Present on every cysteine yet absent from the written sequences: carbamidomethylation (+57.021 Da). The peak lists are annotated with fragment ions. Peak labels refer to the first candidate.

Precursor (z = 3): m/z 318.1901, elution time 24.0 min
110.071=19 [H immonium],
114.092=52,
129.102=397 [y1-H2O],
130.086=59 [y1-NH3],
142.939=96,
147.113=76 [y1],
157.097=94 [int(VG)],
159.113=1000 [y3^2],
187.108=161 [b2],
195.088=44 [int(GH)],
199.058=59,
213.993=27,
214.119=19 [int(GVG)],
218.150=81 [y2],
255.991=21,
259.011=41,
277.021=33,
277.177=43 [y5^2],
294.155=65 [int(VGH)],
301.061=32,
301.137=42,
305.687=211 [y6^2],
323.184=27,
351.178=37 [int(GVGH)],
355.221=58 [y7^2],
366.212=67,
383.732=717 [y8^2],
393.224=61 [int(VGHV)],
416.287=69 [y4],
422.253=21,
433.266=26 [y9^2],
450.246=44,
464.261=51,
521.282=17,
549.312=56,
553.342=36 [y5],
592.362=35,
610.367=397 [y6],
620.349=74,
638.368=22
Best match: SVGVGHVVAK
How sure: 99%
Other possibilities: none close
Mods: none | Chemical formula: C42H73N13O12 | Precursor mass error: -1.8 ppm | Explained intensity: 82% | Backbone bonds with an ion: 9 of 9 | Protein match: Protocadherin alpha-4 (PCDHA4, Q9UN74) | Location: 584-593 | Taxon: Homo sapiens

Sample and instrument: Sample from Homo sapiens. Note that fragmentation was by HCD.